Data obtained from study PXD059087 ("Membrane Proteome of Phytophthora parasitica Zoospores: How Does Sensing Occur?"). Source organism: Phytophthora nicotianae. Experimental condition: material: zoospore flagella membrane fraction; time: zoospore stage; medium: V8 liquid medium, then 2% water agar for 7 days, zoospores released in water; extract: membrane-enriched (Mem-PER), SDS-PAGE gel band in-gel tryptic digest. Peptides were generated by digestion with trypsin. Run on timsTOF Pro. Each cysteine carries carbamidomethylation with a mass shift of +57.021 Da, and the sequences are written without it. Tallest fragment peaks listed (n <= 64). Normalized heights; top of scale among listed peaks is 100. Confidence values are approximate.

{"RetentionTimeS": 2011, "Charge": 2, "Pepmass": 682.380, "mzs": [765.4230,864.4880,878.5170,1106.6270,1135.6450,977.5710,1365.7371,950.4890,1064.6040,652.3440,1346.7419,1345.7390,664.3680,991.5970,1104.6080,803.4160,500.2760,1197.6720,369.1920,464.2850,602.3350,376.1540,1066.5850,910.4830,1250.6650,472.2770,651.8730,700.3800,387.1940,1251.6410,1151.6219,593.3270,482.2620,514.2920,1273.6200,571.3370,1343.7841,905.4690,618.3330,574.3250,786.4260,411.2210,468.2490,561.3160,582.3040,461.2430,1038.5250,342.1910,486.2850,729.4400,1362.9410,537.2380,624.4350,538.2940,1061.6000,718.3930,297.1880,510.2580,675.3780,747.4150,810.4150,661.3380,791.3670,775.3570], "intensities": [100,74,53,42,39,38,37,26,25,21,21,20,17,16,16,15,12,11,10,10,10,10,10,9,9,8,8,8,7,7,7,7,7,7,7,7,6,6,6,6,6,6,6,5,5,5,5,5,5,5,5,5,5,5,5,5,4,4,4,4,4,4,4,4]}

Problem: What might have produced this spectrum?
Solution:
* LDASLVTAEGFIK (0.99)

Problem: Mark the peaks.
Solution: 464.2850 [y4]; 593.3270 [y5]; 664.3680 [y6]; 765.4230 [y7]; 864.4880 [y8]; 977.5710 [y9]; 1064.6040 [y10]; 1135.6450 [y11]; 1250.6650 [y12]; 387.1940 [b4]; 500.2760 [b5]; 700.3800 [b7]; 747.4150 [y7-H2O]; 482.2620 [b5-H2O]; 472.2770 [a5]

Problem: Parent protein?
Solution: Apoptosis-inducing factor B (AM587_10003547, A0A0W8CCA1), residues 266 to 278 (shared; other genes: 3).

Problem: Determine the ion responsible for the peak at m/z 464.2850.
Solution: The ion observed at m/z 464.2850 is y4. It represents the last 4 residues (GFIK), charge 1+.

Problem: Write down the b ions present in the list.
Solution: b4, b5 and b7.

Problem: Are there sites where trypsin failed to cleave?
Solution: Missed cleavages: none.